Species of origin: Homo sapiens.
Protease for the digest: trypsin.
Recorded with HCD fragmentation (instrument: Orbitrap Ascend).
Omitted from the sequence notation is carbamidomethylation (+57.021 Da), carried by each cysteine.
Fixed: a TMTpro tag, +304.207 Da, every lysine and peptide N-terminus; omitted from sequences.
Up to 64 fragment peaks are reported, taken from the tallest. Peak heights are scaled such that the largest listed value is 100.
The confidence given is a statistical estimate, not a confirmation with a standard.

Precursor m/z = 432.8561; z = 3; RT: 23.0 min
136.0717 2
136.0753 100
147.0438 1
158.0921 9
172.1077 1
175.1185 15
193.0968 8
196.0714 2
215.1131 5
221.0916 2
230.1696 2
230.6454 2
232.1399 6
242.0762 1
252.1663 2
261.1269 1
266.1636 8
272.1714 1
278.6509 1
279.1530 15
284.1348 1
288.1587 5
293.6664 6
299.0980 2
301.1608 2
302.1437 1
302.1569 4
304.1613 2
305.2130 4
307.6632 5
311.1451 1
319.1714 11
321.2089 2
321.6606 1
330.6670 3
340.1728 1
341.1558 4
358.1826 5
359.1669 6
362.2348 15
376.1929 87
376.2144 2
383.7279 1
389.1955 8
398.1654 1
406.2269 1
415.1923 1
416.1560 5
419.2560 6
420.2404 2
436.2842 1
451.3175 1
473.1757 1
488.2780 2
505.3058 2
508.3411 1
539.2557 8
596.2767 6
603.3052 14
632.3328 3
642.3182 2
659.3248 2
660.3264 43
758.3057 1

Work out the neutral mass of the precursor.
The value is 1295.546 Da, the product of (m/z − 1.00728) and 3.

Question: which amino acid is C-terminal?
R, that is, arginine.

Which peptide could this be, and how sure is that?
GGS[+79.9663]DGYGSGR, 99%

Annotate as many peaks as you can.
136.0753 immonium Y, 158.0921 y(1)-NH3, 175.1185 y(1), 193.0968 internal GY-CO, 215.1131 y(2)-NH3, 221.0916 internal GY, 232.1399 y(2), 261.1269 y(5)-H2O++, 301.1608 y(3)-H2O, 302.1437 y(3)-NH3, 305.2130 intact tag, 319.1714 y(3), 358.1826 y(4)-H2O, 359.1669 y(4)-NH3, 362.2348 b(1), 376.1929 y(4), 419.2560 b(2), 488.2780 b(3)-H3PO4, 539.2557 y(5), 596.2767 y(6), 603.3052 b(4)-H3PO4, 660.3264 b(5)-H3PO4, 758.3057 b(5)

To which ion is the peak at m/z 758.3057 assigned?
m/z 758.3057 is labelled b(5), which refers to the first 5 residues (GGSDG), charge 1+.

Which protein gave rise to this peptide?
Heterogeneous nuclear ribonucleoproteins A2/B1 (HNRNPA2B1, P22626), residues 229 to 238.